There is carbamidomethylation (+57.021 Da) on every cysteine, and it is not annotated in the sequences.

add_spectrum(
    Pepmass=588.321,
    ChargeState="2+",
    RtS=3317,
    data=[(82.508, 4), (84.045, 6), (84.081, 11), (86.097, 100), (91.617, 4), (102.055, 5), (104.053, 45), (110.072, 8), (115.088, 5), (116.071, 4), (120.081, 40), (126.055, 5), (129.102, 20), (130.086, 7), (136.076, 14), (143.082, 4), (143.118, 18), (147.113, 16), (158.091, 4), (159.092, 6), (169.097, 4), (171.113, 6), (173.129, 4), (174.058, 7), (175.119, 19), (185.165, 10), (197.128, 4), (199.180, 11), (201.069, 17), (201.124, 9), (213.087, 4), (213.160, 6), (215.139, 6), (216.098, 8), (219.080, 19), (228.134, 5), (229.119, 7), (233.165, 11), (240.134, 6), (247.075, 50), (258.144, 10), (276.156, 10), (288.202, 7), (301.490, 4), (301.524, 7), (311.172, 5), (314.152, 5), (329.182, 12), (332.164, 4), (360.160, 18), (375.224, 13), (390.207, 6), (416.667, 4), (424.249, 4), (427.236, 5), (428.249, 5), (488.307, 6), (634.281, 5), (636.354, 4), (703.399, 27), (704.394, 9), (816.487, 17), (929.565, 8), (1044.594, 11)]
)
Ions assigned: 86.097 L/I immonium; 247.075 b2; 104.053 M immonium; 703.399 y6; 129.102 y1-H2O; 219.080 a2; 360.160 b3; 816.487 y7; 147.113 y1; 375.224 y3; 329.182 internal LNT; 84.081 K-NH3 immonium; 1044.594 y9; 276.156 y2; 185.165 internal LV-CO; 258.144 y2-H2O; 201.124 internal DL-CO; 929.565 y8; 216.098 internal NT; 229.119 internal DL; 130.086 y1-NH3; 215.139 internal TL; 488.307 y4; 213.160 internal LV; 84.045 E-H2O immonium; 311.172 internal LNT-H2O; 428.249 internal NTLV; 228.134 internal LN; 102.055 E immonium; 197.128 internal TL-H2O; 332.164 a3
Candidates, best first:
#1 MDLLNTLVEK, 0.99
Matched intensity: 64%
Cleavages seen: 8 of 9
Protein match: Biotin synthase (bioB, A0ABY6I1J7)
Position in protein: 1-10
Observed mass: 1174.627 Da
Residues whose order the peaks leave open: N5-T6

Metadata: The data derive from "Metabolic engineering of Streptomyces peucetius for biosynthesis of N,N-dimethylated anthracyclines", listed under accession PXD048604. Species: Streptomyces peucetius subsp. caesius. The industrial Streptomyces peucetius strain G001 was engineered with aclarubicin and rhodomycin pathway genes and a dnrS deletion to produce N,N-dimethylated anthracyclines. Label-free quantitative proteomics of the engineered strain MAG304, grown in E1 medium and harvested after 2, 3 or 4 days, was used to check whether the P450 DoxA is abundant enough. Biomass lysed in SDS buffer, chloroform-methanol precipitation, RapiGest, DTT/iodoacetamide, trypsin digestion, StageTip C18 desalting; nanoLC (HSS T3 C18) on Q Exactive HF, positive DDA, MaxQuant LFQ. Proteolysis: trypsin. Data were collected with HCD fragmentation on Q Exactive HF.